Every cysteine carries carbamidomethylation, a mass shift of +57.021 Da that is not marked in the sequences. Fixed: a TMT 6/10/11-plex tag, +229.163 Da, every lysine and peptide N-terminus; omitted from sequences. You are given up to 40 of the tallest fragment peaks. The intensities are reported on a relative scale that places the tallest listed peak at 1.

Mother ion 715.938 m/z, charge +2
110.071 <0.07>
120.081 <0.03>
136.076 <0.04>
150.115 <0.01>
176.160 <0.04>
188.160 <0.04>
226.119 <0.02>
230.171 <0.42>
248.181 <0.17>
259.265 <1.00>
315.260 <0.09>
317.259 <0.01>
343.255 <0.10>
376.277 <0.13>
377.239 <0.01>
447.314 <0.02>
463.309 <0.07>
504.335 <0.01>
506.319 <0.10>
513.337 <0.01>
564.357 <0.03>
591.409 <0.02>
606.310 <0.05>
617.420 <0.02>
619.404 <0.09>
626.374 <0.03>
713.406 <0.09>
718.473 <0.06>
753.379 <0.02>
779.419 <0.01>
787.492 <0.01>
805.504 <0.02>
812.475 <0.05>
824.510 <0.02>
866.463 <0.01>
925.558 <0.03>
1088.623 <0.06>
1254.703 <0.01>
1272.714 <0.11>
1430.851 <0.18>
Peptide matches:
1. IYLVSYSK (prob. 0.99)
Matched intensity: 42%
Protein: Two-component system WalR/WalK regulatory protein YycH (yycH, Q794W0)
Measured neutral mass: 1429.861 Da
Peak identities:
110.071 <0.07> (?)
120.081 <0.03> (?)
136.076 <0.04> (imm(Y))
150.115 <0.01> (?)
176.160 <0.04> (?)
188.160 <0.04> (?)
226.119 <0.02> (?)
230.171 <0.42> (whole tag)
248.181 <0.17> (?)
259.265 <1.00> (?)
315.260 <0.09> (a1)
317.259 <0.01> (?)
343.255 <0.10> (b1)
376.277 <0.13> (y1)
377.239 <0.01> (?)
447.314 <0.02> (?)
463.309 <0.07> (y2)
504.335 <0.01> (?)
506.319 <0.10> (b2)
513.337 <0.01> (?)
564.357 <0.03> (?)
591.409 <0.02> (a3)
606.310 <0.05> (?)
617.420 <0.02> (?)
619.404 <0.09> (b3)
626.374 <0.03> (y3)
713.406 <0.09> (y4)
718.473 <0.06> (b4)
753.379 <0.02> (?)
779.419 <0.01> (?)
787.492 <0.01> (b5-H2O)
805.504 <0.02> (b5)
812.475 <0.05> (y5)
824.510 <0.02> (?)
866.463 <0.01> (?)
925.558 <0.03> (y6)
1088.623 <0.06> (y7)
1254.703 <0.01> (?)
1272.714 <0.11> (?)
1430.851 <0.18> (?)
Further peaks fit a co-eluting peptide: FNDFITSK, 2+, precursor 715.41. Ions: y3 at 564.357, b3 at 606.310, b4 at 753.379, y5 at 824.510, b5 at 866.463

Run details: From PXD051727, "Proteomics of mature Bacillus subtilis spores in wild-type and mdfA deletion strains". This one is from Bacillus subtilis PY79. Conditions of this sample: strain: PY79; material: mature spores; extract: high pH reversed-phase peptide fraction; fraction: 7. The protease used was trypsin. Analysis was carried out on Orbitrap Fusion.